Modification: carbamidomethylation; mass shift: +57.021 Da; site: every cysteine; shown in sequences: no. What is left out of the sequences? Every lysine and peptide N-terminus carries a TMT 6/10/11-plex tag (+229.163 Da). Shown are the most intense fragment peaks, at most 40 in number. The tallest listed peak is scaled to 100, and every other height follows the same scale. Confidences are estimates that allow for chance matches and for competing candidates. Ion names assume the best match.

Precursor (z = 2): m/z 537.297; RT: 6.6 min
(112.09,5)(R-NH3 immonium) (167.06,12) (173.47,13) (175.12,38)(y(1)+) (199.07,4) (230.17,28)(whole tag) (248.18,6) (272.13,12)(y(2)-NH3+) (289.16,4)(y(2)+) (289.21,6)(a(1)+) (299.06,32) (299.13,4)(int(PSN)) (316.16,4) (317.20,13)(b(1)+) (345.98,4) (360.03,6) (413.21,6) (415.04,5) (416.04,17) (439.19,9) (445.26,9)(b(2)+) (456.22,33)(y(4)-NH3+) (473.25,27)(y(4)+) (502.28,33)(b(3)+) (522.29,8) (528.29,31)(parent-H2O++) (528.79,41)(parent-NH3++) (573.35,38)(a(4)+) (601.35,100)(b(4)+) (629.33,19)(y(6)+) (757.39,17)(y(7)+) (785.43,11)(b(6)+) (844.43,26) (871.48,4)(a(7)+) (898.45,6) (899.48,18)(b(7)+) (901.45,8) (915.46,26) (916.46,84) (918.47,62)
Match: SQGVPSNR 99%
PTMs: only the fixed ones
Intensity explained: 59%
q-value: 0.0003
Taxon: Chaetomium thermophilum
Residues whose order the peaks leave open: P5-S6

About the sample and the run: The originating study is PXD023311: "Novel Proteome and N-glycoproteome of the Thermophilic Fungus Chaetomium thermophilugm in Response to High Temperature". Organism: Thermochaetoides thermophila. Sample details: strain: CGMCC 3.17990; material: mycelium; medium: CCM medium; time: 3 days growth; temperature: 30, 50 and 55 °C mixed in one TMT set; fraction: 4. Digest: trypsin. The peptide ions were fragmented by HCD; the mass spectrometer was Q Exactive Plus.